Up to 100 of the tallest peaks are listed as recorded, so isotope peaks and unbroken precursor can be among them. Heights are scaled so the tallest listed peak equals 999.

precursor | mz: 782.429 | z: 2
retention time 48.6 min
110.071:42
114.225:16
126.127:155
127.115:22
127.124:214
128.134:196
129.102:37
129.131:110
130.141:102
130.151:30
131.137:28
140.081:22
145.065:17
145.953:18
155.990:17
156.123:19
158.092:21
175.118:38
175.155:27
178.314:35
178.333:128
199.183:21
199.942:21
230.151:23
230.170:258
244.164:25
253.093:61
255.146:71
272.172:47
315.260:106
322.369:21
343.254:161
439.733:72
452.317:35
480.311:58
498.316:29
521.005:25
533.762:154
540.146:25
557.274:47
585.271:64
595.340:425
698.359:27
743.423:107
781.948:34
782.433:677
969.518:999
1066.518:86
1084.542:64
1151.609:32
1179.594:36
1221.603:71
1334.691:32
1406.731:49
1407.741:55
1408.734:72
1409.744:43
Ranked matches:
1) [+229.1629]-LHDPEGMGIIPR (99%)
Modified residues: a TMT 6/10/11-plex tag on the N-terminus; Elemental formula: C66[13C]4H115N18[15N]O19S; Share of listed intensity explained: 83%; Bonds covered: 9 of 11; Protein: Kinesin-1 heavy chain (KIF5B, P33176); Location: 99-110; Organism: Homo sapiens; Measured neutral mass: 1562.843 Da
Peaks accounted for: y(1) 175.12; y(2) 272.17; y(7) 743.42; y(9) 969.52; y(10) 1084.54; y(11) 1221.60; b(1) 343.25; b(2) 480.31; b(3) 595.34; b(6)^2 439.73; b(8) 1066.52; b(8)^2 533.76; b(9) 1179.59; y(1)-NH3 158.09; y(2)-NH3 255.15; a(1) 315.26; a(2) 452.32; a(9) 1151.61; parent^2 782.43; HD internal 253.09; PEGMGI internal 585.27; immonium H 110.07; tag ion 230.17; reporter 126.13; reporter 127.12; reporter 128.13; reporter 129.13; reporter 130.14; reporter 131.14

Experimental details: The sample was obtained from Homo sapiens. Recorded for this sample: material: cultured cells. Protease for the digest: trypsin. Setup: Orbitrap Fusion Lumos, HCD.